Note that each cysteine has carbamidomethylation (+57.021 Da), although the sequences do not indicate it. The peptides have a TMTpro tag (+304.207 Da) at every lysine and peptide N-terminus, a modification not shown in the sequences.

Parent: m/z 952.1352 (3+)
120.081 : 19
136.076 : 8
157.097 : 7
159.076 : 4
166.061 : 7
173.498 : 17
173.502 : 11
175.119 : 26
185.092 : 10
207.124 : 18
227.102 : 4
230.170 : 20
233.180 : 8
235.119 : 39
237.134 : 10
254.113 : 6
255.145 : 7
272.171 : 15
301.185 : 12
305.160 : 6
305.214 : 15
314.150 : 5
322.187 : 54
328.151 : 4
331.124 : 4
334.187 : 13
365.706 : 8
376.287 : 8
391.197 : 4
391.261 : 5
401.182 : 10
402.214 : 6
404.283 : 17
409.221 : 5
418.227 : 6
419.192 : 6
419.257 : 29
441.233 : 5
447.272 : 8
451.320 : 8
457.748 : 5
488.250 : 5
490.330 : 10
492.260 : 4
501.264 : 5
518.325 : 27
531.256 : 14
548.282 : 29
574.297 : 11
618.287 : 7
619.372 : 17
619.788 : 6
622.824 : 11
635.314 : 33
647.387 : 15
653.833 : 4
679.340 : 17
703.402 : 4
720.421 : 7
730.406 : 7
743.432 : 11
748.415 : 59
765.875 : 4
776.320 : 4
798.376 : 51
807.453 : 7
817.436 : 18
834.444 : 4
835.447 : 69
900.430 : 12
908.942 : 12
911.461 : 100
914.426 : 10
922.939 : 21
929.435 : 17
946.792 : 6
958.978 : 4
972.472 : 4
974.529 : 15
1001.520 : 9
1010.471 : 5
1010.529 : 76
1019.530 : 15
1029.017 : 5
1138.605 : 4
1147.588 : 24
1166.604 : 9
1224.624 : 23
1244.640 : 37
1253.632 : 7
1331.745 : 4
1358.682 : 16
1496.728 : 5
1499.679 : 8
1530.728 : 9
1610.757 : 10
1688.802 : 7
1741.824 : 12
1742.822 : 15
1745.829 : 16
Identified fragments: {"120.081": "imm(F)", "136.076": "imm(Y)", "157.097": "int SP-CO", "159.076": "int SA", "175.119": "y1", "185.092": "int SP", "207.124": "int PH-CO", "227.102": "int PE", "235.119": "int PH", "237.134": "int HV", "305.160": "y2-NH3", "305.214": "intact tag", "322.187": "y2", "331.124": "int SAGD", "334.187": "int PHV", "391.261": "a1", "419.192": "int SPSF", "419.257": "b1", "447.272": "int PHVL", "490.330": "a2", "518.325": "b2", "531.256": "y4-NH3", "548.282": "y4", "574.297": "y9^2", "618.287": "y5-NH3", "619.372": "b3", "622.824": "y10^2", "635.314": "y5", "720.421": "a4", "730.406": "b4-H2O", "748.415": "b4", "765.875": "y13^2", "798.376": "y6", "807.453": "a5", "817.436": "b5-H2O", "835.447": "b5", "911.461": "y7", "914.426": "b15-NH3^2", "922.939": "b15^2", "972.472": "b16^2", "1001.520": "b7-H2O", "1010.471": "y18^2", "1010.529": "y8", "1019.530": "b7", "1029.017": "b17^2", "1138.605": "a8", "1147.588": "y9", "1166.604": "b8", "1244.640": "y10", "1253.632": "b9", "1358.682": "y11", "1496.728": "b12", "1530.728": "y13", "1610.757": "b13", "1688.802": "y15"}
Possible peptides:
* NVTESPSFSAGDNPHVLYSPEFR	99%
Calculated mass: 2853.3894 Da
Mass error: -2.0 ppm
Intensity explained: 71%
Backbone bonds with an ion: 19 of 22
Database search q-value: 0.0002
Order not shown by the fragments: P6-S7, G11-D12, P20-E21
Further peaks fit a co-eluting peptide: VCDSYPTELYVPR, charge 2, m/z 951.98; its peaks: y2 272.171, y5 647.387, b3 679.340, b5 929.435, y8 974.529, y10 1224.624, y12 1499.679

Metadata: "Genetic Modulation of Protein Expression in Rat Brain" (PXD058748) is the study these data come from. Organism(s): Rattus norvegicus. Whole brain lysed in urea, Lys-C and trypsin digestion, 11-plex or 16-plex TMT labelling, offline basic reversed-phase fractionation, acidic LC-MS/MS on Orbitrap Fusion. Conditions of this sample: material: whole brain. Digested with trypsin. Mass spectrometer: Orbitrap Fusion. Fragmentation method: HCD.